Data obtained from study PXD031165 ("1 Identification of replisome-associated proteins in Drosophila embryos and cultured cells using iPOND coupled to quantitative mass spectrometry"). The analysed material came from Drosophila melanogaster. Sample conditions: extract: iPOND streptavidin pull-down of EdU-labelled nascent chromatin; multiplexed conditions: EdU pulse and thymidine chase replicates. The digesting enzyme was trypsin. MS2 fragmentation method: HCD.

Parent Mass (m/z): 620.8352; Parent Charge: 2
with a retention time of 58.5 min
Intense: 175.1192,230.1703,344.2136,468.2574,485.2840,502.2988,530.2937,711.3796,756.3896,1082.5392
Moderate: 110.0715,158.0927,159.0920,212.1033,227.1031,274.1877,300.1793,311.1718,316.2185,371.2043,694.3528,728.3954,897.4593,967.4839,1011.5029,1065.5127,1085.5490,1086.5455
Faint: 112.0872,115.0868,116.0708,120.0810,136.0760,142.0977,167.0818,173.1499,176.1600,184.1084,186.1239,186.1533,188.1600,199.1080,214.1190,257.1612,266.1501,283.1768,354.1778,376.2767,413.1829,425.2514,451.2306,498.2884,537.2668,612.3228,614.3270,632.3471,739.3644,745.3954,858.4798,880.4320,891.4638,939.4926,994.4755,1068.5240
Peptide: (+229.16)-NWPEPNVR (confidence 0.99)
Modified residues: a TMT 6/10/11-plex tag on the N-terminus
Chemical formula: C53[13C]4H86N15[15N]O15
Precursor error: -0.4 ppm
Cleavages seen: 6 of 7
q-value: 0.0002
Protein: Malic enzyme (Men-b, E1JIZ4)
Position in protein: 177-184
Interpreted peaks:
- immonium R-NH3, 112.0872
- y1-NH3, 158.0927
- immonium W, 159.0920
- y1, 175.1192
- int. PN-CO, 184.1084
- int. NV-CO, 186.1239
- int. PE-CO, 199.1080
- int. PN, 212.1033
- int. NV, 214.1190
- int. PE, 227.1031
- tag ion, 230.1703
- y2-NH3, 257.1612
- y2, 274.1877
- int. PNV, 311.1718
- a1, 316.2185
- b1, 344.2136
- y3-NH3, 371.2043
- int. WPE, 413.1829
- y4-NH3, 468.2574
- y4, 485.2840
- a2, 502.2988
- b2, 530.2937
- int. PEPNV, 537.2668
- p-NH3(2+), 612.3228
- y5, 614.3270
- y6-NH3, 694.3528
- y6, 711.3796
- a4, 728.3954
- b4-NH3, 739.3644
- b4, 756.3896
- y7-NH3, 880.4320
- y7, 897.4593
- a6, 939.4926
- b6, 967.4839